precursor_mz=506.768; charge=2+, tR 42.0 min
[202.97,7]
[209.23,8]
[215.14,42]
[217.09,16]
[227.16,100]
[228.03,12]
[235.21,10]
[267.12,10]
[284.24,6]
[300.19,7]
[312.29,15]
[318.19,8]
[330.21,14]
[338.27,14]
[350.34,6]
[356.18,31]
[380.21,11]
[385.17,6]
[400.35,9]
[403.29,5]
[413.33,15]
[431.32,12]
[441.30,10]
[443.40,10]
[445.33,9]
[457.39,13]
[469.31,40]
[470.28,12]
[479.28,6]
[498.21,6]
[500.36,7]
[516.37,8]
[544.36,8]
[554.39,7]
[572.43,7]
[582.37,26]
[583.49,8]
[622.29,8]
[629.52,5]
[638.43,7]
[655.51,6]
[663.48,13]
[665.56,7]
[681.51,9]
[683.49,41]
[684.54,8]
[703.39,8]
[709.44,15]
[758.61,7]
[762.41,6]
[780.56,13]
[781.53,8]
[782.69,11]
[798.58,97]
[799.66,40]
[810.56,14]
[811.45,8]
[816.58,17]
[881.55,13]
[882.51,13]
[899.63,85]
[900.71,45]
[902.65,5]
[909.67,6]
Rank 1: ITDTILEHA [firm, 99%]
Modified residues: none
Chemical formula: C44H73N11O16
Calculated mass: 1011.5237 Da
Matched intensity: 66%
Bond coverage: 7 of 8
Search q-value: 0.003
Residues the ladder does not order: H8-A9
Labelled peaks: y2 at 227.16, y7 at 798.58, y8 at 899.63, y8 iso1 at 900.71, b2 at 215.14, y6 at 683.49, y4 at 469.31, y7 iso1 at 799.66, y3 at 356.18, y5 at 582.37, b3-H2O at 312.29, b4-H2O at 413.33, b3 at 330.21, y3-H2O at 338.27, b4 at 431.32, y4 iso1 at 470.28, y4²⁺ at 235.21, y6 iso1 at 684.54, a5 at 516.37, y2-H2O at 209.23, y5 iso1 at 583.49, b5 at 544.36, y6-H2O at 665.56, a6 at 629.52, a4 at 403.29

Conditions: The sample was prepared from Arabidopsis thaliana. Digestion protease: trypsin. Mass spectrometer Orbitrap Fusion, fragmentation HCD. Fragment tolerance: 0.5 m/z.